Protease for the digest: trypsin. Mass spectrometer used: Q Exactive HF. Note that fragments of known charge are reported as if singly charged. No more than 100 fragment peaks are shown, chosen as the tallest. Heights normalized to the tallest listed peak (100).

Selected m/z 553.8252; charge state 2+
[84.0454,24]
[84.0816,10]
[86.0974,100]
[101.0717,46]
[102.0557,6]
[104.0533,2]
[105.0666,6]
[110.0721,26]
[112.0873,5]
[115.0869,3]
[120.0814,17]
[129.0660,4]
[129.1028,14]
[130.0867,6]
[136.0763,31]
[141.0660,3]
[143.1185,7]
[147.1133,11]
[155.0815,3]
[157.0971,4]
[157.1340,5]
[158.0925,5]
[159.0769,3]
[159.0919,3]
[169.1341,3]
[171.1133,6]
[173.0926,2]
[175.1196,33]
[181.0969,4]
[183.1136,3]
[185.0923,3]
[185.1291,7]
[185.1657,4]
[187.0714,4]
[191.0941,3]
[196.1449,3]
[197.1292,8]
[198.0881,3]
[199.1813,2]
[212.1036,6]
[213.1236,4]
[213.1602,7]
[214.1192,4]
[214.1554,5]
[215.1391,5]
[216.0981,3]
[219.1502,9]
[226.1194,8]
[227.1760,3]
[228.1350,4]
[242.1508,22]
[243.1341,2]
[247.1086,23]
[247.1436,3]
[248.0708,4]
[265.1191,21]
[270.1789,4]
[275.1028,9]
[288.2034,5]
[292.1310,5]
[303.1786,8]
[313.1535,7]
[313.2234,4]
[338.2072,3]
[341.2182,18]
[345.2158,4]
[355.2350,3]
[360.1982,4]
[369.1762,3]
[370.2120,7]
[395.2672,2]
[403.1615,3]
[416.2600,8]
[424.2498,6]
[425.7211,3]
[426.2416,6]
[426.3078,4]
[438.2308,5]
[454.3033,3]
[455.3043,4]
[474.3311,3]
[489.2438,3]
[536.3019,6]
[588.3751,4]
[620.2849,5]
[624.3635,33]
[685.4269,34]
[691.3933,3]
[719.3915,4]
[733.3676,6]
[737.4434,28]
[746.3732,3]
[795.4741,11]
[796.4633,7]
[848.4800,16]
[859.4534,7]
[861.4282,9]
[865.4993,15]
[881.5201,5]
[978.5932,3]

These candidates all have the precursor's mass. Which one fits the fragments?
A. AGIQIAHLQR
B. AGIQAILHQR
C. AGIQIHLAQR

Option A.

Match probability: 0.99
Annotated peaks: 84.0454 [Imm-Q-NH3], 86.0974 [Imm-L/I], 101.0717 [a2], 110.0721 [Imm-H], 112.0873 [Imm-R-NH3], 129.0660 [b2], 143.1185 [int. GI-CO], 157.1340 [int. IA-CO], 158.0925 [y1-NH3], 171.1133 [int. GI], 175.1196 [y1], 185.1291 [int. IA], 214.1554 [a3], 242.1508 [b3], 303.1786 [y2], 355.2350 [int. IQI], 370.2120 [b4], 416.2600 [y3], 536.3019 [y4-NH3], 624.3635 [y5], 691.3933 [b7], 737.4434 [y6], 848.4800 [y7-NH3], 865.4993 [y7], 978.5932 [y8]